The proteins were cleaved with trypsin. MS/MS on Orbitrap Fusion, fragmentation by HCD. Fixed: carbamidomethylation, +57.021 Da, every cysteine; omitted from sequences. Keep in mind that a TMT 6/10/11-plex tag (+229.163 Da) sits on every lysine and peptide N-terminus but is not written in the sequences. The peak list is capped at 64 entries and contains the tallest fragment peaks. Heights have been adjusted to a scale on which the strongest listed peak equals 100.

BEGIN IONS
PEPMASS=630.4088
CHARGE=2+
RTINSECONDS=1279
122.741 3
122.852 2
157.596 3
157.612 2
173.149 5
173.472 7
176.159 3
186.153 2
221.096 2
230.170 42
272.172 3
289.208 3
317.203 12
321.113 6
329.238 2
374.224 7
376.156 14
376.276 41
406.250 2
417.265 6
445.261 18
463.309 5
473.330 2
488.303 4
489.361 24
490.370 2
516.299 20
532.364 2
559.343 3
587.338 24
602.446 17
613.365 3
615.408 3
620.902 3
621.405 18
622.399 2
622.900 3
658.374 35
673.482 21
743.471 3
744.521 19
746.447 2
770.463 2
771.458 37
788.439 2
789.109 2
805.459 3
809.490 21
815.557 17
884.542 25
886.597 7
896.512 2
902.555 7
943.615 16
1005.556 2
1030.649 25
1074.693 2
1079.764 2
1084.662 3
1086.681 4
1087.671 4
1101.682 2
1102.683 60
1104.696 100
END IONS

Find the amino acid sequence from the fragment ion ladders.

The precursor ion at m/z 630.4088 carries charge 2+, so its neutral mass is 1258.803 Da.

The y ladder begins at 19.018 (water plus a proton) and is read from the C-terminus:
y1 376.276: +357.258 = K(+229.16)
y2 489.361: +113.085 = L/I
y3 602.446: +113.085 = L/I
y4 673.482: +71.036 = A
y5 744.521: +71.039 = A
y6 815.557: +71.036 = A
y7 886.597: +71.040 = A
y8 943.615: +57.018 = G
MH+ minus the last y ion: 316.20 = S with the terminal +229.16

b series, read from the N-terminus, starting from a proton (1.007):
b1 317.203: +316.196 = S with the terminal +229.16
b2 374.224: +57.021 = G
b3 445.261: +71.037 = A
b4 516.299: +71.038 = A
b5 587.338: +71.039 = A
b6 658.374: +71.036 = A
b7 771.458: +113.084 = L/I
b8 884.542: +113.084 = L/I
From the final b ion to the full peptide (MH+, water subtracted): 357.26 = K(+229.16)

The match is SGAAAALLK (calculated mass 1258.801 Da). These steps cannot tell L from I.

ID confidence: almost certain, 99%
Fragment matches: y1 +K at 376.276; y2 +L at 489.361; y3 +L at 602.446; y4 +A at 673.482; y5 +A at 744.521; y6 +A at 815.557; y7 +A at 886.597; y8 +G at 943.615; b1 +S at 317.203; b2 +G at 374.224; b3 +A at 445.261; b4 +A at 516.299; b5 +A at 587.338; b6 +A at 658.374; b7 +L at 771.458; b8 +L at 884.542; a1 at 289.208; a3 at 417.265; a4 at 488.303; a5 at 559.343; precursor-H2O 2+ at 621.405; tag ion at 230.170